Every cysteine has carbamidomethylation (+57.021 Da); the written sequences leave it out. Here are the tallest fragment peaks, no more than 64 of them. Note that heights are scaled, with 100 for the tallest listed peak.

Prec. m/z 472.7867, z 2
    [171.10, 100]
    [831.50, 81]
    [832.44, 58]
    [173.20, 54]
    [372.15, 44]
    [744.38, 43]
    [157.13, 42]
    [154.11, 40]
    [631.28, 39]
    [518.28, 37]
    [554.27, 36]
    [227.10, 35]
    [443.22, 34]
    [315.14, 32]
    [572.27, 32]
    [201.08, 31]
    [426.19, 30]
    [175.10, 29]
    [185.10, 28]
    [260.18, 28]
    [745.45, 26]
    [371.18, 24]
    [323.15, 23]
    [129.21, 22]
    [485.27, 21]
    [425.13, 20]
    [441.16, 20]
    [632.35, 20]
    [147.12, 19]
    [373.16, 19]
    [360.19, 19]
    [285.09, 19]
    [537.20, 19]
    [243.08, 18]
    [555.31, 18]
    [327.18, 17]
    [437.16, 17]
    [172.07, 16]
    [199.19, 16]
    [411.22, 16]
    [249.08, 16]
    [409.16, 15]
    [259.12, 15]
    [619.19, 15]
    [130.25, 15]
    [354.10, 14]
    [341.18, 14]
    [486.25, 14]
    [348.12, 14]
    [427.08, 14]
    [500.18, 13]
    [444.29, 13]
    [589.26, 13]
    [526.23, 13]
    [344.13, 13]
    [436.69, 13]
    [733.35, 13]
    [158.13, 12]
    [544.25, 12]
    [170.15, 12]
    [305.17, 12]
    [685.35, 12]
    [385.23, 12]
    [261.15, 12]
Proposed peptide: ISLLEEIK, probability 99%
PTMs: none
Theoretical neutral mass: 943.5590 Da
Precursor mass error: -0.2 ppm
Bonds covered: 6 of 7
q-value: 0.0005
Species: Trichodesmium erythraeum
Observed mass: 943.559 Da
Order taken from the database: none
Fragment ions: 147.12 y1, 173.20 a2, 201.08 b2, 260.18 y2, 371.18 y3-H2O, 409.16 b4-H2O, 518.28 y4, 631.28 y5, 632.35 y5 13C, 685.35 b6, 744.38 y6, 745.45 y6 13C, 831.50 y7

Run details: Sample organism: Trichodesmium erythraeum IMS101. Experimental condition: strain: IMS101. Proteolysis was carried out with trypsin. These spectra were measured on Orbitrap Fusion. MS2 resolution: low (0.5 m/z tolerance).